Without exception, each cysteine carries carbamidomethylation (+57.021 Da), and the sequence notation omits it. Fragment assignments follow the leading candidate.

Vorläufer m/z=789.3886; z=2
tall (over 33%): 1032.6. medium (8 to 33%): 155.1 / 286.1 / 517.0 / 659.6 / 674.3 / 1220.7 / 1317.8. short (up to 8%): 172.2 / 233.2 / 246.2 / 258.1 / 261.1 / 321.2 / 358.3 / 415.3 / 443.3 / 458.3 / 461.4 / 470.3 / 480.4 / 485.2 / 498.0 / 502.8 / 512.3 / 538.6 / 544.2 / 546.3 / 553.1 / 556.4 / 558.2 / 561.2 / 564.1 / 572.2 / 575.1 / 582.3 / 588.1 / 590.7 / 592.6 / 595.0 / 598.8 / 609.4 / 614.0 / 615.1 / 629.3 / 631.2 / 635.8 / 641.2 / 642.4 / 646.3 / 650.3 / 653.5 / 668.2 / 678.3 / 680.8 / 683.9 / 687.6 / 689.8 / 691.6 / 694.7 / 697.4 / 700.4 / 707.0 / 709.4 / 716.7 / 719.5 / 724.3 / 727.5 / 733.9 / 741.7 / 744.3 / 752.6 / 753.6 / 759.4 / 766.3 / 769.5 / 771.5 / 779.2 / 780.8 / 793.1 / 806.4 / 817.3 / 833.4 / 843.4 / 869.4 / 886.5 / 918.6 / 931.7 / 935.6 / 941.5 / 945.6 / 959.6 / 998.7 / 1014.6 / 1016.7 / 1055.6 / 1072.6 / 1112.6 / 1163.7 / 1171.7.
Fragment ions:
- 233.2: a2
- 246.2: y2
- 261.1: b2
- 358.3: b3
- 415.3: b4
- 517.0: y9 2+
- 546.3: b5
- 659.6: y12 2+
- 719.5: y6
- 744.3: a7
- 935.6: y8
- 1014.6: y9-H2O
- 1032.6: y9
- 1163.7: y10
- 1220.7: y11
- 1317.8: y12
Call: MEPGMPESFNVLVK (high, 99%)
Modified residues: none | Formula: C70H112N16O21S2 | Theoretical neutral mass: 1576.7629 Da | Mass error: -0.2 ppm | Backbone bonds with an ion: 7 of 13 | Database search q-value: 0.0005 | Neutral mass: 1576.763 Da | Order not fixed by the main ion series: M1-E2, E7-S8, F9-L12, V13-K14

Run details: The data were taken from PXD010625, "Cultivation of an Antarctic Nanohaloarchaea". Conditions of this sample: run type: fraction series; organism: Candidatus Nanohaloarchaeum antarcticus with Halorubrum lacusprofundi (enrichment co-culture); material: cells (whole cell protein extract); extract: SDS-PAGE gel slice, in-gel trypsin digest; fraction: gel slice 175-315 kDa. Protease used: trypsin. MS used: Orbitrap Fusion Lumos. Low-resolution MS/MS; allow 0.5 m/z on fragment masses.